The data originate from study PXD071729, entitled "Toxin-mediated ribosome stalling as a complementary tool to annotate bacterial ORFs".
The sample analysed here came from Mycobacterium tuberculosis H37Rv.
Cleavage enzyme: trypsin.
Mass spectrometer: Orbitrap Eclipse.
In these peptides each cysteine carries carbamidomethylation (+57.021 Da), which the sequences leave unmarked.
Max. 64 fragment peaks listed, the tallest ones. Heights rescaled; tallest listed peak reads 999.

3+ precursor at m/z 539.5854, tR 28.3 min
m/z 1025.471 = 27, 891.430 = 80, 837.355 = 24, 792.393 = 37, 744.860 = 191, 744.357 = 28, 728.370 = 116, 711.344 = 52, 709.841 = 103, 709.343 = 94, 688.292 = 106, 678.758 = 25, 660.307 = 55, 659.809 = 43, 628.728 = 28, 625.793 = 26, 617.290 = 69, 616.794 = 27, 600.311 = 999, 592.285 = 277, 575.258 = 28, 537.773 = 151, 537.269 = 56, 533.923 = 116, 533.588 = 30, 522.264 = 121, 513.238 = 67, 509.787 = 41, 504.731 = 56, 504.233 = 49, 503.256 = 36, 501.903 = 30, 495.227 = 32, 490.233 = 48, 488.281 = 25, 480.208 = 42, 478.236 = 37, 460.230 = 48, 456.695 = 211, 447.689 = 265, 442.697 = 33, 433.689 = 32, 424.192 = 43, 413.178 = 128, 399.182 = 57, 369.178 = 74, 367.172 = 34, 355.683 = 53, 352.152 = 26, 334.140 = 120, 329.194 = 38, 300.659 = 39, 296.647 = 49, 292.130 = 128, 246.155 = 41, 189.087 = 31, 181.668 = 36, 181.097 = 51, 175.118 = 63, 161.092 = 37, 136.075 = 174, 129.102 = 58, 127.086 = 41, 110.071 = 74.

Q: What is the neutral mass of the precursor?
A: The m/z less the proton mass (1.00728), all multiplied by 3, is 1615.734 Da.

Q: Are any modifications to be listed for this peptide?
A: No, none to report.

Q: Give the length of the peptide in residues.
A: Peptide length = 15 residues.

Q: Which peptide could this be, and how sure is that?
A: ERGESEHSIPAGPHN (prob. 0.99)

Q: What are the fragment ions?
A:
110.071,Imm-H
296.647,y6 2+
367.172,y3
413.178,b7 2+
424.192,y4
447.689,b8-H2O 2+
456.695,b8 2+
460.230,int. PAGPH
495.227,y5
504.233,b9-H2O 2+
504.731,b9-NH3 2+
513.238,b9 2+
533.588,precursor-H2O 3+
575.258,y6-NH3
592.285,y6
616.794,b12-H2O 2+
617.290,b12-NH3 2+
625.793,b12 2+
688.292,b6
744.357,y14 2+
792.393,y8
1025.471,b9

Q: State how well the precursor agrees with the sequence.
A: Since the calculated m/z is 539.5852, the error works out to +0.3 ppm.

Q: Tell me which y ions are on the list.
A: y3, y4, y5, y6, y8 and y14.

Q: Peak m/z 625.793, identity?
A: m/z 625.793 is due to b12 2+, that is, the first 12 residues (ERGESEHSIPAG), charge 2+.

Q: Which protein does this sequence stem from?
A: Conserved protein (Rv0825c, O53836), residues 199 to 213.